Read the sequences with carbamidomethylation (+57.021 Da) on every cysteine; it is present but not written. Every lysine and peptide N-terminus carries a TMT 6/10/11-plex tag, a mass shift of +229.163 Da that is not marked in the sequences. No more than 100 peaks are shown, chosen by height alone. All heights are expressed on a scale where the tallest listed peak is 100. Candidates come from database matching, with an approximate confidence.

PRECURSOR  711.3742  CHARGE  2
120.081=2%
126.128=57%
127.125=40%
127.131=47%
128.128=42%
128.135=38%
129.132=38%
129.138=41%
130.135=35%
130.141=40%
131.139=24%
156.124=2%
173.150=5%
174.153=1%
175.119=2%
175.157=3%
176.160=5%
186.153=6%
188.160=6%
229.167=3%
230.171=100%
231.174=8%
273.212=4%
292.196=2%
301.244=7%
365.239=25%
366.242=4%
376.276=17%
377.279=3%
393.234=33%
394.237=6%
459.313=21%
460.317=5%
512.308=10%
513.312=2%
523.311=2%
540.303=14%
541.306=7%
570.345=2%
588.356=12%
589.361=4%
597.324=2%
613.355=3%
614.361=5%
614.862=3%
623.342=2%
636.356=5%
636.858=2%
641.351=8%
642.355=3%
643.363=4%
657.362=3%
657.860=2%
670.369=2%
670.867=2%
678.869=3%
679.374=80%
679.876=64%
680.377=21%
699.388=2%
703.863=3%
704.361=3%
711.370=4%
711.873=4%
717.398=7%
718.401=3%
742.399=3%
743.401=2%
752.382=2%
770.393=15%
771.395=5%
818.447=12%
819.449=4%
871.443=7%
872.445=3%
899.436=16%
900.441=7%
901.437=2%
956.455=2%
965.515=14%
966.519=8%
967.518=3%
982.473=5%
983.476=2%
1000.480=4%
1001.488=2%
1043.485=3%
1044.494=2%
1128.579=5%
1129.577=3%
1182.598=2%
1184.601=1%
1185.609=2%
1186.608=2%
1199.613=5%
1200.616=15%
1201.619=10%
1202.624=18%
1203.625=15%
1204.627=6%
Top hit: YFTEEM[Oxidation]K
Assignment confidence: 99%
Alternative assignments: none
Mass error: +1.7 ppm
Share of listed intensity explained: 84%
Source protein: Myomesin 2 (Myom2, Q14BI5)
Peak identities:
| m/z | ion |
|---|---|
| 120.081 | imm. F |
| 126.128 | reporter ion |
| 127.125 | reporter ion |
| 127.131 | reporter ion |
| 128.128 | reporter ion |
| 128.135 | reporter ion |
| 129.132 | reporter ion |
| 129.138 | reporter ion |
| 130.135 | reporter ion |
| 130.141 | reporter ion |
| 131.139 | reporter ion |
| 230.171 | intact tag |
| 231.174 | intact tag isotope |
| 365.239 | a_1 |
| 366.242 | a_1 isotope |
| 376.276 | y_1 |
| 377.279 | y_1 isotope |
| 393.234 | b_1 |
| 394.237 | b_1 isotope |
| 459.313 | y_2-64 |
| 460.317 | y_2-64 isotope |
| 512.308 | a_2 |
| 513.312 | a_2 isotope |
| 523.311 | y_2 |
| 540.303 | b_2 |
| 541.306 | b_2 isotope |
| 588.356 | y_3-64 |
| 589.361 | y_3-64 isotope |
| 613.355 | a_3 |
| 623.342 | b_3-18 |
| 641.351 | b_3 |
| 642.355 | b_3 isotope |
| 679.374 | prec-64^2 |
| 679.876 | prec-64^2 isotope |
| 680.377 | prec-64^2 2nd isotope |
| 711.370 | prec^2 |
| 711.873 | prec^2 isotope |
| 717.398 | y_4-64 |
| 718.401 | y_4-64 isotope |
| 742.399 | a_4 |
| 743.401 | a_4 isotope |
| 752.382 | b_4-18 |
| 770.393 | b_4 |
| 771.395 | b_4 isotope |
| 818.447 | y_5-64 |
| 819.449 | y_5-64 isotope |
| 871.443 | a_5 |
| 872.445 | a_5 isotope |
| 899.436 | b_5 |
| 900.441 | b_5 isotope |
| 901.437 | b_5 2nd isotope |
| 965.515 | y_6-64 |
| 966.519 | y_6-64 isotope |
| 967.518 | y_6-64 2nd isotope |
| 982.473 | b_6-64 |
| 983.476 | b_6-64 isotope |

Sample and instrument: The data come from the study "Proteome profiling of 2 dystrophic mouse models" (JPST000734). The sample is from Mus musculus. Sample details: strain: C57BL/6 background; material: tibialis anterior muscle; health: mixed: healthy and Duchenne muscular dystrophy models; time: 16 weeks of age; multiplexed genotypes: wild type, mdx, mdx52 (3 mice each); fraction: IEF fraction 52. Digested with trypsin. Data were collected with HCD fragmentation on Q Exactive.